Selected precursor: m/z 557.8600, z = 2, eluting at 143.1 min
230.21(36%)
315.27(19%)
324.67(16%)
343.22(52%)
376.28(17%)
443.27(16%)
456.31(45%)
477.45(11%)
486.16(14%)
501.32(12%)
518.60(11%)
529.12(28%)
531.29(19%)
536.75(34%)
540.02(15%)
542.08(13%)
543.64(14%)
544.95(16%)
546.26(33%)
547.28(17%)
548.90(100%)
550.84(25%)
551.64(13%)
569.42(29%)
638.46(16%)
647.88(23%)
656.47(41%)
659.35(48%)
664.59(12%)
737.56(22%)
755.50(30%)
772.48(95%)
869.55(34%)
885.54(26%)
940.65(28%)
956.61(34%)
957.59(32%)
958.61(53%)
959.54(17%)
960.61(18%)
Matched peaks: 230.21 y4^2+ | 546.26 y5 | 659.35 y6 | 772.48 y7 | 343.22 b1 | 456.31 b2 | 569.42 b3 | 656.47 b4 | 755.50 b5 | 869.55 b6 | 940.65 b7 | 638.46 b4-H2O | 737.56 b5-H2O | 315.27 a1 | 548.90 prec-H2O^2+
Putative IDs:
1) [TMT6plex]-LLLSVNAR (confident, 99%)
Elemental formula: C47[13C]4H92N13[15N]O13
Calculated mass: 1113.7073 Da
Precursor mass error: -1.6 ppm
Intensity explained: 55%
Cleavages seen: 7 of 7
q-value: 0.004
From protein: Glucosidase II alpha subunit (Ganab, D3ZAN3)
Residues: 166-173
Measured neutral mass: 1113.705 Da
Termini: one end was not made by the enzyme
Order not shown by the fragments: none

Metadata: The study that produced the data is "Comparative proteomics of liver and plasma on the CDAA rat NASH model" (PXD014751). Species: Rattus norvegicus. Sample conditions: strain: Han Wistar (RjHan:WI); time: 12 weeks on diet; diet: CDAA and CSAA animals mixed in one TMT plex. Enzymatic digestion was performed using trypsin. The mass spectrometer used was Orbitrap Fusion Lumos, with CID as the fragmentation method. The fragment scans are low resolution (about ±0.5 m/z).